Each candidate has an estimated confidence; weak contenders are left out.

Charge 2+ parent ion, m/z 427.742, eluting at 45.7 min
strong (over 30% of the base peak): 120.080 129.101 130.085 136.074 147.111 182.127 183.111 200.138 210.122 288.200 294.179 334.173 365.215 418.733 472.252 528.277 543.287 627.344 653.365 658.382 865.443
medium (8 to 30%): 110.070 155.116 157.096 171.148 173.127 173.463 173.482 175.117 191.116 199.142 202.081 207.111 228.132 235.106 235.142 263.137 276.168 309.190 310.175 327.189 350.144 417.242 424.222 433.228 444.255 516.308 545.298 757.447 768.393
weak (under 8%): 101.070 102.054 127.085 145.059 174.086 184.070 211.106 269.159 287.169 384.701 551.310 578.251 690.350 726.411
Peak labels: y(1) = 147.111, y(2) = 294.179, y(3) = 365.215, y(4) = 528.277, y(5) = 627.344, y(6) = 726.411, b(2) = 228.132, y(1)-H2O = 129.101, y(1)-NH3 = 130.085, y(2)-H2O = 276.168, b(2)-H2O = 210.122, b(2)-NH3 = 211.106, b(3)-H2O = 309.190, b(3)-NH3 = 310.175, b(4)-H2O = 472.252, b(5)-H2O = 543.287, b(6)-H2O = 690.350, a(1) = 101.070, a(2) = 200.138, precursor-H2O++ = 418.733, VV-CO internal = 171.148, VV internal = 199.142, YA-CO internal = 207.111, YA internal = 235.106, VY-CO internal = 235.142, VY internal = 263.137, VYA internal = 334.173, immonium F = 120.080, immonium Y = 136.074
Call: QVVYAFK
ID confidence: 0.99
Modified residues: none
Chemical formula: C42H63N9O10
Calculated mass: 853.4698 Da
Matched intensity: 62%
Protein: Adenylyl cyclase-associated protein (H4Q32_006205, A0ABQ8LQF4)
Location: 356-362
Organism: Labeo rohita
Order not fixed by the main ion series: none
Further peaks fit a co-eluting peptide: VGGSLPDHVEIR/3 at m/z 426.90, with b(2) = 157.096, y(1) = 175.117, y(2) = 288.200, y(3) = 417.242, y(4) = 516.308, y(5) = 653.365, y(6) = 768.393, y(7) = 865.443

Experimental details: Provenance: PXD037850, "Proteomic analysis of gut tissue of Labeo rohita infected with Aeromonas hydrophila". Sample: Labeo rohita. Conditions of this sample: material: intestine tissue; treatment: vehicle (PBS injection); time: 48 hours post infection. The digestion used trypsin. Run on Orbitrap Fusion, fragmented with HCD.